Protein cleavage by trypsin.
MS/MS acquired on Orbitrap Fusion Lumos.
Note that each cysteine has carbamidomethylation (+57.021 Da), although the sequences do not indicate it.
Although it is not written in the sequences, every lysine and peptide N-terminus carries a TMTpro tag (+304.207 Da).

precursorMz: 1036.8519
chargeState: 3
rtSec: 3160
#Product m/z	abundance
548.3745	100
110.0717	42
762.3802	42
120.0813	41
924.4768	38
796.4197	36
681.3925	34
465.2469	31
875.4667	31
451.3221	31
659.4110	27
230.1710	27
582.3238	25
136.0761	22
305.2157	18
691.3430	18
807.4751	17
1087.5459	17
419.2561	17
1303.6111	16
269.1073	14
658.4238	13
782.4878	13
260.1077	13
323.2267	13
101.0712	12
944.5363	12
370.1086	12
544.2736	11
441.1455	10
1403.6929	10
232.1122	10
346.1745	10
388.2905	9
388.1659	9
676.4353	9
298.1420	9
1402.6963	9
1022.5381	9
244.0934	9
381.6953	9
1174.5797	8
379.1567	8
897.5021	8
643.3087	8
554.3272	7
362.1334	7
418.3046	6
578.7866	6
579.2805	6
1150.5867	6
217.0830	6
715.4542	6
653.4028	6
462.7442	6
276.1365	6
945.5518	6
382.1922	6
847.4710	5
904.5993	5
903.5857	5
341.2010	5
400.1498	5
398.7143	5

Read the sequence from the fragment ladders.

Taking the precursor at m/z 1036.8519 with its charge of 3+, we get a neutral mass of 3107.534 Da.

y ladder, read from the C-terminal end, beginning with water plus a proton (19.018):
y1 451.3221: +432.3043 = K(+304.21)
y2 548.3745: +97.0524 = P
y3 676.4353: +128.0608 = Q
y4 807.4751: +131.0398 = M
y5 944.5363: +137.0612 = H
End of the y ladder to MH+: 2164.00 = residues left unassigned

Series: b; read from: N-terminus; start: a proton (1.007):
b1 419.2561: +418.2488 = N with the terminal +304.21
b2 582.3238: +163.0677 = Y
b3 681.3925: +99.0687 = V
b4 796.4197: +115.0272 = D
b5 924.4768: +128.0571 = Q
b6 1087.5459: +163.0691 = Y
b7 1174.5797: +87.0338 = S
b8 1303.6111: +129.0314 = E
b9 1402.6963: +99.0852 = V

Given the precursor mass, the b ion at 1402.6963 and the y ion at 944.5363 break bonds that are 762.32 apart: residues left unassigned

Sequence with mass gaps: NYVDQYSEV(762.32 Da)HMQPK.

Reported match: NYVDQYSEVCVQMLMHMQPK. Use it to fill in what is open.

Gap 762.32 -> C(+57.02)VQMLM (762.323)
Total: 3107.520 Da calculated, 3107.534 Da from the precursor.

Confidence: confident
Identified fragments: {"imm(Q)": 101.07, "imm(H)": 110.07, "imm(Y)": 136.08, "int SE": 217.08, "int VC-CO": 232.11, "int DQ": 244.09, "int VC": 260.11, "int MH": 269.11, "whole tag": 305.22, "int LMH": 382.19, "int CVQ": 388.17, "int MHM": 400.15, "b1": 419.26, "y1": 451.32, "y2": 548.37, "a2": 554.33, "b2": 582.32, "a3": 653.40, "y3-H2O": 658.42, "y3-NH3": 659.41, "y3": 676.44, "b3": 681.39, "b4": 796.42, "y4": 807.48, "b5": 924.48, "y5": 944.54, "b6": 1087.55, "b7": 1174.58, "b8": 1303.61, "b9": 1402.70, "b9 13C": 1403.69}